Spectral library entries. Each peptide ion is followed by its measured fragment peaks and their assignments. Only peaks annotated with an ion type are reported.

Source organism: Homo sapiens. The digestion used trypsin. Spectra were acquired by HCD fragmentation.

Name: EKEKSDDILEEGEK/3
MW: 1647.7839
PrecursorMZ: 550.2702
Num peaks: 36
129.103 51 y1-H2O
130.087 13 y1-NH3
147.113 19 y1
187.072 12 internal-EG
203.066 2 internal-SD
215.140 11 internal-LE-CO
240.135 34 b2-H2O
243.134 8 internal-LE
258.145 13 b2
276.156 4 y2
315.168 2 y3-H2O
318.093 4 internal-SDD
333.179 34 y3
350.170 3 b6-H2O 2+
352.678 3 y6 2+
369.178 4 b3-H2O
387.188 2 b3
407.684 19 b7-H2O 2+
444.210 21 y4-H2O
445.160 3 internal-EEGE
462.220 41 y4
497.274 9 b4-H2O
544.601 2 precursor-NH3 3+
573.254 38 y5-H2O
591.264 78 y5
686.333 3 y6-H2O
687.324 2 b12 2+
699.334 11 b6-H2O
704.349 100 y6
814.363 36 b7-H2O
817.429 12 y7
832.372 8 b7
927.443 31 b8-H2O
932.461 2 y8
945.447 7 b8
1134.531 3 y10
Probability correct: 99%

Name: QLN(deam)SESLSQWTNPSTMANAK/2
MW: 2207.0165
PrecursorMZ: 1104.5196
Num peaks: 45
129.103 9 y1-H2O
130.087 6 y1-NH3
147.113 15 y1
214.156 28 a2
216.099 7 internal-SQ
218.151 12 y2
224.140 7 b2-H2O
225.124 10 b2-NH3
242.151 14 b2
315.167 5 y3-NH3
332.194 23 y3
339.168 11 b3-H2O
403.232 29 y4
419.142 7 internal-N(deam)SES
427.184 26 b4-NH3
534.273 21 y5
555.244 7 b5-H2O
556.226 13 b5-NH3
602.260 6 internal-PSTMAN
635.321 12 y6
642.277 6 b6-H2O
643.261 14 b6-NH3
722.354 8 y7
755.362 7 b7-H2O
773.371 5 b7
802.381 8 y8-NH3
819.407 100 y8
842.394 5 b8-H2O
843.379 6 b8-NH3
916.429 5 y9-NH3
933.452 40 y9
970.451 6 b9-H2O
1034.499 46 y10
1095.516 35 precursor-H2O 2+
1157.518 8 b10-NH3
1220.579 44 y11
1331.614 10 y12-NH3
1348.640 16 y12
1371.625 8 b12-H2O
1418.645 6 y13-NH3
1435.671 42 y13
1548.758 8 y14
1635.787 13 y15
1764.837 6 y16
1966.894 7 y18
Probability correct: 99%